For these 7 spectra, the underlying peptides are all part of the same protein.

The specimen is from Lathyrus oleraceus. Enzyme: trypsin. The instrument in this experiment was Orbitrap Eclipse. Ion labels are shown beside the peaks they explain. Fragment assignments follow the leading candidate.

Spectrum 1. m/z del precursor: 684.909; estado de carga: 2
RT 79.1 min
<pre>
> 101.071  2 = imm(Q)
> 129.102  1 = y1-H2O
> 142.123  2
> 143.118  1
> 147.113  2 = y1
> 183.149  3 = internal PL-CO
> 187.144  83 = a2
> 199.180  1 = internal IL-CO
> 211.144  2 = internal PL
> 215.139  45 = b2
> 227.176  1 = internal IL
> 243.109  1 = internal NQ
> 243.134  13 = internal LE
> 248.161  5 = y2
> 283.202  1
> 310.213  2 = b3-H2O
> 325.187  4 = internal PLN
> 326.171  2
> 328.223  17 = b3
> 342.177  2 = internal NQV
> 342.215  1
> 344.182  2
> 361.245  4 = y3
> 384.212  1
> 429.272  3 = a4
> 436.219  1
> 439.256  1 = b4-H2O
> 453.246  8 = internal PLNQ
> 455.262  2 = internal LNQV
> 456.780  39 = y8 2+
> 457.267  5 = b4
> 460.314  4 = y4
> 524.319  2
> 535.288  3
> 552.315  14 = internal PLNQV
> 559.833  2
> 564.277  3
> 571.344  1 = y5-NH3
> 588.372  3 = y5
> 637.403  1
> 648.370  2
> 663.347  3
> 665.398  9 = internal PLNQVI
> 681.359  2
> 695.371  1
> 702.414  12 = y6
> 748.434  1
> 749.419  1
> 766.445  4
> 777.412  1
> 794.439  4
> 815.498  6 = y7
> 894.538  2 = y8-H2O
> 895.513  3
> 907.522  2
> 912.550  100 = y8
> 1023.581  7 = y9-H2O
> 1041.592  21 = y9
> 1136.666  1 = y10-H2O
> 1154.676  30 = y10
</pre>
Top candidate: TILEPLNQVITK, near certain

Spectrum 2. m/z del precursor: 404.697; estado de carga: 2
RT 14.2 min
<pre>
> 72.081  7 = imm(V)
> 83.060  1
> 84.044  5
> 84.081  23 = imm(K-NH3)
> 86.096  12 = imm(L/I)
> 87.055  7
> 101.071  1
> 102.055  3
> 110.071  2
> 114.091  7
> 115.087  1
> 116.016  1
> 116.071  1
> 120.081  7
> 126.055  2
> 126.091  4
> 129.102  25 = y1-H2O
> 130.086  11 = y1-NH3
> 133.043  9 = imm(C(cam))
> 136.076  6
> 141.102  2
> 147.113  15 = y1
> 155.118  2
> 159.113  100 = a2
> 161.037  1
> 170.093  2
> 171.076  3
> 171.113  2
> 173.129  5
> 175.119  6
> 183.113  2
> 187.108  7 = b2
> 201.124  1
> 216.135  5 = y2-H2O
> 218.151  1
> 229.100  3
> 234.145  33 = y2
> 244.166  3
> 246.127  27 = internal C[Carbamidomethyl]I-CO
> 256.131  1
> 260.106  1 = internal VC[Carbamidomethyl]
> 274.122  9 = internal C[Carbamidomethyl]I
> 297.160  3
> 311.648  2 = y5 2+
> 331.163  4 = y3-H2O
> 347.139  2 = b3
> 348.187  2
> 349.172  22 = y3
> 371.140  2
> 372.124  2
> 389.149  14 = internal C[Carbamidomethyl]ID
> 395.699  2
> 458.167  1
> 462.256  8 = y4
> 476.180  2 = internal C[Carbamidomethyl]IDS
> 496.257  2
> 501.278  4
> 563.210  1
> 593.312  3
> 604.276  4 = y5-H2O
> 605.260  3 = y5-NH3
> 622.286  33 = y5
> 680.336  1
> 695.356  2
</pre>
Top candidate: SVC[Carbamidomethyl]IDSK, near certain

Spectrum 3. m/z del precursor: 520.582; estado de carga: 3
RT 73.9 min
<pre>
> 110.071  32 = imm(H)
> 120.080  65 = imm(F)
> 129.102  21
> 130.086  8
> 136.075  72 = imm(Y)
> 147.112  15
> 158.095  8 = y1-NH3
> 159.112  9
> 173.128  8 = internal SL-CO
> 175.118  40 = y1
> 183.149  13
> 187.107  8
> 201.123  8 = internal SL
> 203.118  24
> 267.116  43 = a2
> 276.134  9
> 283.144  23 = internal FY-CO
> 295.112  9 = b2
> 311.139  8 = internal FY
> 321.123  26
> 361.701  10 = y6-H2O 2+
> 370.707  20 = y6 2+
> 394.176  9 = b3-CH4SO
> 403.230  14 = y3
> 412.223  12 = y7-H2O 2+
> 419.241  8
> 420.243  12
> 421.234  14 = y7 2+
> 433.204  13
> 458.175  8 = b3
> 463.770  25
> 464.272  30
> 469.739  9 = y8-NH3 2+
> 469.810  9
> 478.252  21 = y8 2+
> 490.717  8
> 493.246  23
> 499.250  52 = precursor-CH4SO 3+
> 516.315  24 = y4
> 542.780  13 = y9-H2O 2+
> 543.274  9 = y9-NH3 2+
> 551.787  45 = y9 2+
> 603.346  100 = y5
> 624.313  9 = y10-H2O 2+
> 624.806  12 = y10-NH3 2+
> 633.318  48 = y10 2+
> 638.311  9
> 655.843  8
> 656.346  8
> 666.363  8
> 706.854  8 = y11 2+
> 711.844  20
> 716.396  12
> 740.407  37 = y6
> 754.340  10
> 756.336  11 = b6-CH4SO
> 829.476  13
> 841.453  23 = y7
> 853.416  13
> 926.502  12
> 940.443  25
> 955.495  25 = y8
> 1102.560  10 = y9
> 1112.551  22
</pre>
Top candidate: M[Oxidation]FYFNTHSLLDR, near certain

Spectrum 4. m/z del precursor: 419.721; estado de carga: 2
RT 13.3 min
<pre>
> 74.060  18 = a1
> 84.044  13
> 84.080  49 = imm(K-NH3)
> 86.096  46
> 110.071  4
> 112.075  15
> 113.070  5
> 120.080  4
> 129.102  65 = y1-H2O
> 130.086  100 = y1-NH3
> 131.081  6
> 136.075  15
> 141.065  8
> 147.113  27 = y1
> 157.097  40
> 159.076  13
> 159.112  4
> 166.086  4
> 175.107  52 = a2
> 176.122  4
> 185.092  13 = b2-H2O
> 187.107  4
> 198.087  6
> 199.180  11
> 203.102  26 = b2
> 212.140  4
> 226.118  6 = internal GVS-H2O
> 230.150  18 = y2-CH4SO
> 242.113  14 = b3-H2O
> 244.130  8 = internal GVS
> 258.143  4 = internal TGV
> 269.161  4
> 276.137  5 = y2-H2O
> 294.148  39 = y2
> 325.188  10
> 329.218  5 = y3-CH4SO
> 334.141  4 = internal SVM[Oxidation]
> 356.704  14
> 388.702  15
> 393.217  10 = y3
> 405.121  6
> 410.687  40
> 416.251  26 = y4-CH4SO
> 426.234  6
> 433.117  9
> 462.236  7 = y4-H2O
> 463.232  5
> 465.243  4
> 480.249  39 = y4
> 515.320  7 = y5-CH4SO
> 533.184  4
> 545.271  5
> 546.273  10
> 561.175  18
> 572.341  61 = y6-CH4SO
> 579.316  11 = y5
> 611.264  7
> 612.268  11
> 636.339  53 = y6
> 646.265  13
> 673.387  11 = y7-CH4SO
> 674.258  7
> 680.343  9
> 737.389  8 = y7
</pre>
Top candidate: TTGVSVM[Oxidation]K, near certain

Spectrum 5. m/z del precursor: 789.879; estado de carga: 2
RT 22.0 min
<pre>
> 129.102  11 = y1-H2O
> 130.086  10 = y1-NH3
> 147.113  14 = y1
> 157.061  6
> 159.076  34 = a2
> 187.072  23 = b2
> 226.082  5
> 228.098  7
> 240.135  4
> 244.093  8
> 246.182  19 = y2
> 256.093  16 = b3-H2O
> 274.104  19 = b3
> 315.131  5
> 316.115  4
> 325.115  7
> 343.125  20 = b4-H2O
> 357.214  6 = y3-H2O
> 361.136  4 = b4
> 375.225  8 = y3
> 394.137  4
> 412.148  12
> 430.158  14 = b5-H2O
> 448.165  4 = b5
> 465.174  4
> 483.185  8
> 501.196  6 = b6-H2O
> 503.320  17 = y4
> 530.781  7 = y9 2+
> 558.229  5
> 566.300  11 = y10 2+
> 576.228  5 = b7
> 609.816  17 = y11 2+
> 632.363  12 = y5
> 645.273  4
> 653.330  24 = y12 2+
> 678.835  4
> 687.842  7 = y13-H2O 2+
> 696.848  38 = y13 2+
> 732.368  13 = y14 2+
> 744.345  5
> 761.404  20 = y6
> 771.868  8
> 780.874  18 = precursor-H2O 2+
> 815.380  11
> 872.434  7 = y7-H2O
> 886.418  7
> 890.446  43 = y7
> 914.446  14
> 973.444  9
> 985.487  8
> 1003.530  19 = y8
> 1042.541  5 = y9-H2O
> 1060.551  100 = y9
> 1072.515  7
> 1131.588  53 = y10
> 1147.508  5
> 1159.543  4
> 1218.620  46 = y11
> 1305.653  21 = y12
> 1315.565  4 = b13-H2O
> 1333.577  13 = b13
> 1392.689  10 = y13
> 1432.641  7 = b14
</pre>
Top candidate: DASSSAGLEEEKEVK, near certain

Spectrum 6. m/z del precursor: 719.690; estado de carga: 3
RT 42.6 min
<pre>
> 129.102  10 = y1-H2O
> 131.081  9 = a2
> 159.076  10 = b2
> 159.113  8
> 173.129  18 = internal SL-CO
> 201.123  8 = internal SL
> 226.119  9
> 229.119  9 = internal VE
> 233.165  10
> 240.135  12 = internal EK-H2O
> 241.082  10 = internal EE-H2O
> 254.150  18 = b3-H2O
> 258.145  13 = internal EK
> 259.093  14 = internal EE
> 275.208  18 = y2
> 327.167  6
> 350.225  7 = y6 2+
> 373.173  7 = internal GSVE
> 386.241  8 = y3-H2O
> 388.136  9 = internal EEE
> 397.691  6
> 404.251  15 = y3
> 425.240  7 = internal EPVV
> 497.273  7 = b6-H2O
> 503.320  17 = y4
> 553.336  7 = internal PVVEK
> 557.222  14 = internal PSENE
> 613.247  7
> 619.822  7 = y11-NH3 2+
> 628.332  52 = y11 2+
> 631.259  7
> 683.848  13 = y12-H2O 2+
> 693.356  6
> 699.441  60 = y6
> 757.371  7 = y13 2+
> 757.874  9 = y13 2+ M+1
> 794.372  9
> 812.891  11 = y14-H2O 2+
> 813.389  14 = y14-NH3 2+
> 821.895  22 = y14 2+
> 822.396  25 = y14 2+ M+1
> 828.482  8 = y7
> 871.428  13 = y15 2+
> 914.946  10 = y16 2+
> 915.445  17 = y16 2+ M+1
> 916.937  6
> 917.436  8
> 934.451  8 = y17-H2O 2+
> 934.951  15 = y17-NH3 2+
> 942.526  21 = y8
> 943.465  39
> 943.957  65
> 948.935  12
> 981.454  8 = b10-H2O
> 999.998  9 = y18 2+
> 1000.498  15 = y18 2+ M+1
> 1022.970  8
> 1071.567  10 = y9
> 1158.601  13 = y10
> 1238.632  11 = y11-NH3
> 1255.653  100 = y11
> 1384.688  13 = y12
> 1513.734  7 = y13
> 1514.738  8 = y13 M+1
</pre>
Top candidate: ASLGSVEEEPSENEPVVEKK, near certain

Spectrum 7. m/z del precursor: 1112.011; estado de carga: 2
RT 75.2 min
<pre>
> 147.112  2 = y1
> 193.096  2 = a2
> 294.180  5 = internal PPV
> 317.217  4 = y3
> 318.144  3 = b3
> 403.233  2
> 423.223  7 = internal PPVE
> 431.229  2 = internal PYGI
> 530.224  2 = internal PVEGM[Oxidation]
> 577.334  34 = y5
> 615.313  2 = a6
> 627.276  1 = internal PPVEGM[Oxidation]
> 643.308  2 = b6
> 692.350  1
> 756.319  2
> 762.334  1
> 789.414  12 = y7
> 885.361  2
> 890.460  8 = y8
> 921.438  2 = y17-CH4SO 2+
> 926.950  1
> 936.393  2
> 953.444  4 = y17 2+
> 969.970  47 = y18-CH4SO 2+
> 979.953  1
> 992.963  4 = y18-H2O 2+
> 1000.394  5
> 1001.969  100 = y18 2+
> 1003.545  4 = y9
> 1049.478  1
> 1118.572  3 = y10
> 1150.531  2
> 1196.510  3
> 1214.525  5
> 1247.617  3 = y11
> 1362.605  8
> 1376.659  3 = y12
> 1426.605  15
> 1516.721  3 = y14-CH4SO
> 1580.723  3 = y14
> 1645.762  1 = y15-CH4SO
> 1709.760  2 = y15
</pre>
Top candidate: GYPPVEGM[Oxidation]EEDITPDPYGIK, near certain

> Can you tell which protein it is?
Fructokinase-like 2 (KIW84_023860, A0A9D4YIK8, Pisum sativum).

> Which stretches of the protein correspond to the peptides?
ASLGSVEEEPSENEPVVEKK (50-69), DASSSAGLEEEKEVK (134-148), SVCIDSK (306-312), TTGVSVMK (314-321), MFYFNTHSLLDR (355-366), GYPPVEGMEEDITPDPYGIK (551-570), TILEPLNQVITK (579-590).

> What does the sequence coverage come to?
That is 94 of 590 residues, so 16%.